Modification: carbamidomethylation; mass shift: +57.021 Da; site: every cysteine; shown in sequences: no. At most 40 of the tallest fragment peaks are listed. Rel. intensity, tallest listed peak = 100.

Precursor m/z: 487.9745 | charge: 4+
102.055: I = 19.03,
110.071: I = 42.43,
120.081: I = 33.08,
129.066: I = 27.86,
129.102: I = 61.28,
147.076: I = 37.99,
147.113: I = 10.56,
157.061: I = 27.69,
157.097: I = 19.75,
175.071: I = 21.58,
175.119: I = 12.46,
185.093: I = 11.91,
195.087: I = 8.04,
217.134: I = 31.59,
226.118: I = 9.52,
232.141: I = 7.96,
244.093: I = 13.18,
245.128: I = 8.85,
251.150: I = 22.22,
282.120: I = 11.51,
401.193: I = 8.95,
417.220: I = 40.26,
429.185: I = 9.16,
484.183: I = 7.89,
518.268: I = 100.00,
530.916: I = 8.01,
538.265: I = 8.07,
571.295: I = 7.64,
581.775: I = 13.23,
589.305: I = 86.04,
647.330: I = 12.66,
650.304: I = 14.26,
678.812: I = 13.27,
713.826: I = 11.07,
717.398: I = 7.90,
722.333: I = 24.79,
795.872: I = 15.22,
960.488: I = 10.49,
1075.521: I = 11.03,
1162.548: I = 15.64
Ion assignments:
518.268  y5
589.305  y6
110.071  H immonium
417.220  y4
147.076  a2
120.081  F immonium
217.134  int(PF-28)
157.061  b2-18
722.333  y14^2
175.071  b2
157.097  int(SP-28)
102.055  E immonium
1162.548  y11
795.872  y15^2
650.304  y12^2
678.812  y13^2
581.775  y11^2
244.093  b3-18
175.119  y1
185.093  int(SP)
282.120  int(SGH)
713.826  y14-17^2
1075.521  y10
960.488  y9
245.128  int(PF)
538.265  y10^2
195.087  int(GH)
530.916  y15^3
232.141  y2
717.398  y7
571.295  y6-18
Matches:
#1 SSSPFSGHSDENKATGQGR, 99%
Mods: none; Calculated monoisotopic mass: 1947.8671 Da; Backbone bonds with an ion: 14 of 18

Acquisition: Experimental condition: run type: standard. Peptides were fragmented with HCD. No biological sample was used; the peptides were synthesised.